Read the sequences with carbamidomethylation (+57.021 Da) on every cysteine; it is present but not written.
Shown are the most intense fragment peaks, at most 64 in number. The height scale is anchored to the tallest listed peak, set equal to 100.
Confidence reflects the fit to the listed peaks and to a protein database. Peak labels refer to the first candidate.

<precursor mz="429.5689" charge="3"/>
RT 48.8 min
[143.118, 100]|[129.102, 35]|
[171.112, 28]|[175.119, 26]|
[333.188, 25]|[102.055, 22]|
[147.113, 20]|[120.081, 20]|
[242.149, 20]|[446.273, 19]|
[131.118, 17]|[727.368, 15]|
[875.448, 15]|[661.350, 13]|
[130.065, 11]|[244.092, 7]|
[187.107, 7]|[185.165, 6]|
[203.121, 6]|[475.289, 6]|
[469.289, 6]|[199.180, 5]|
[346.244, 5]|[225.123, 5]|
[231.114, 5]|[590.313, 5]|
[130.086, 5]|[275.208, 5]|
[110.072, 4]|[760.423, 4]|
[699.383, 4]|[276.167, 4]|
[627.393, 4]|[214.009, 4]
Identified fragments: 147.113 [y1 +K] | 275.208 [y2 +K] | 346.244 [y3 +A] | 475.289 [y4 +E] | 590.313 [y5 +D] | 661.350 [y6 +A] | 760.423 [y7 +V] | 875.448 [y8 +D] | 171.112 [b2 +GL] | 129.102 [y1-H2O] | 130.086 [y1-NH3] | 143.118 [a2] | 242.149 [internal LQ] | 244.092 [internal QD] | 102.055 [imm(E)]
Match: GLLQDVADEAKK
Confidence: secure, 99%
Runners-up: n/a
Calculated monoisotopic mass: 1285.6878 Da; Backbone bonds with an ion: 9 of 11; Neutral mass: 1285.685 Da; Residues the ladder does not order: G1-L2, L3-Q4

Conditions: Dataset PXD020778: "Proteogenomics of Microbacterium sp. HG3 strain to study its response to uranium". Species: Microbacterium sp. Recorded for this sample: strain: HG3. Proteins were cut into peptides with trypsin. What were the spectra measured on? Q Exactive HF.